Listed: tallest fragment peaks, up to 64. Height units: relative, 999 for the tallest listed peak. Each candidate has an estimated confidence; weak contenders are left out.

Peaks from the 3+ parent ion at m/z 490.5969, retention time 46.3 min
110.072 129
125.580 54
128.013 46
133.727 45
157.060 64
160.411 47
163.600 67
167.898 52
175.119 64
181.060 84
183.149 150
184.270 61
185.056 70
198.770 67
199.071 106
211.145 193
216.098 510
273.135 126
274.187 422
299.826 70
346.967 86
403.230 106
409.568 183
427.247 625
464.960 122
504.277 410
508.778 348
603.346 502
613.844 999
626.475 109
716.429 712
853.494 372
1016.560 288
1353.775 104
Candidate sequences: {"NEPLYHLVTEVR": "99%"}
PTMs: none; Molecular formula: C66H104N18O20; Calculated monoisotopic mass: 1468.7674 Da; Precursor error: +1.0 ppm; Cleavages seen: 9 of 11; Residues the ladder does not order: N1-E2, P3-L4
Peak assignments:
- y1, 175.119
- y2, 274.187
- y3, 403.230
- y4, 504.277
- y5, 603.346
- y6, 716.429
- y7, 853.494
- y7²⁺, 427.247
- y8, 1016.560
- y8²⁺, 508.778
- y10²⁺, 613.844
- y10³⁺, 409.568
- a2, 216.098
- int(PL-CO), 183.149
- int(PL), 211.145
- imm(H), 110.072

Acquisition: The material is from Homo sapiens. Fragmentation type: HCD.